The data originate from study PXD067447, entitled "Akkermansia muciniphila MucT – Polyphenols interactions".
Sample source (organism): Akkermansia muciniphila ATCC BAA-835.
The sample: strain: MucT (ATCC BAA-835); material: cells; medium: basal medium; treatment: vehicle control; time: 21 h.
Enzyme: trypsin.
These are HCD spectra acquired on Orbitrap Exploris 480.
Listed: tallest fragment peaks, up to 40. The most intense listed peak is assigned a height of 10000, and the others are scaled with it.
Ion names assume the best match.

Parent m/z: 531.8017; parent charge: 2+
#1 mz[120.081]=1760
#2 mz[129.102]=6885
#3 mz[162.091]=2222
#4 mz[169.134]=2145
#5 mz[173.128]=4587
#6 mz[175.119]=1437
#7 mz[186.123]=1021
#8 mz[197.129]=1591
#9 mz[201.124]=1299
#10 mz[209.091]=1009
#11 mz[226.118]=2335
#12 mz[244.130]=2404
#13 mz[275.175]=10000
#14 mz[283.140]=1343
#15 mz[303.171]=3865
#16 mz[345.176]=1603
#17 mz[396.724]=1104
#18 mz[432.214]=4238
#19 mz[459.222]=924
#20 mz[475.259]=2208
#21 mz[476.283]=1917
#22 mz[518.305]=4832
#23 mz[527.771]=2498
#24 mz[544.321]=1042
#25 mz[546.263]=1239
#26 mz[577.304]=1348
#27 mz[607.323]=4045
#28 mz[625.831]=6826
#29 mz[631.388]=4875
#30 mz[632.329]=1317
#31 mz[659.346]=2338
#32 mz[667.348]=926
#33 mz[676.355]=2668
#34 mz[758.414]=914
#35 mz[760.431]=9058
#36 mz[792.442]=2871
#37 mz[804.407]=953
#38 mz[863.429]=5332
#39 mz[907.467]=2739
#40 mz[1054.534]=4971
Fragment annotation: y5 = 518.305 | y6 = 631.388 | y7 = 760.431 | b2 = 303.171 | b3 = 432.214 | b6 = 659.346 | y1-H2O = 129.102 | a2 = 275.175
Interpretation: [+26.0157]-LYELGGTRK [0.35]